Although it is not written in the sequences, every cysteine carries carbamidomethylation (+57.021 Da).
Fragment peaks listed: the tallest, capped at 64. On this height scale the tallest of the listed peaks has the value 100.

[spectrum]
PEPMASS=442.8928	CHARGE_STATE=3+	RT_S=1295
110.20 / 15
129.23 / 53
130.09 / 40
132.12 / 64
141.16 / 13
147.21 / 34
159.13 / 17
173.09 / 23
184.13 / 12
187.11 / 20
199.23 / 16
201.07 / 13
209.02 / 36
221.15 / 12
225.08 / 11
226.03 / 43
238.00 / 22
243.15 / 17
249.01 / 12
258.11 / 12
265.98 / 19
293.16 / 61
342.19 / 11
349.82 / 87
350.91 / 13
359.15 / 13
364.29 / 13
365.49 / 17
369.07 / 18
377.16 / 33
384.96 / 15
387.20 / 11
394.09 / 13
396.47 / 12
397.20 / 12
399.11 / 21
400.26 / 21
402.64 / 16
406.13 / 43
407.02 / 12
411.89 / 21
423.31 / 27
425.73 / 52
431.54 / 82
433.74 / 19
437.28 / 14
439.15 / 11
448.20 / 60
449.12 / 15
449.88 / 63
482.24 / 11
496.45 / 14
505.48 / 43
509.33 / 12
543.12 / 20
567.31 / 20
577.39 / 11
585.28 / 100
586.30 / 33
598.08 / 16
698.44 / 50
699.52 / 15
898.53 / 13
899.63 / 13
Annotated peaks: y1+ +K at 147.21; y3+ +TE at 377.16; y4+ +A at 448.20; y5+ +H at 585.28; y5++ at 293.16; y6+ +I at 698.44; y6++ at 349.82; y7++ +L at 406.13; y8+ +S at 898.53; y8++ at 449.88; y10++ +GE at 543.12; b2+ +NQ at 243.15; y2-H2O+ at 258.11; y3-H2O+ at 359.15; y5-H2O+ at 567.31; b2-NH3+ at 226.03; imm H at 110.20; y4+ 13C at 449.12; y5+ 13C at 586.30; y6+ 13C at 699.52
Sequences that fit:
  NQGESLIHATEK (99%)
Modified residues: none
Molecular formula: C55H91N17O21
Cleavages seen: 8 of 11
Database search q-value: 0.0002
Protein's organism: Methylorubrum extorquens
Neutral mass: 1325.657 Da
Residues whose order the peaks leave open: N1-Q2, G3-E4, T10-E11

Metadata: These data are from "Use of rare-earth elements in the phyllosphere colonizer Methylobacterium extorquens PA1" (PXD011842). Species: Methylorubrum extorquens PA1. Experimental condition: strain: PA1; material: bacterial cells; setting: in planta (Arabidopsis thaliana phyllosphere). Enzymatic digestion was performed using trypsin. The peptide ions were fragmented by HCD; the mass spectrometer was Orbitrap Fusion. MS2 resolution: low (0.5 m/z tolerance).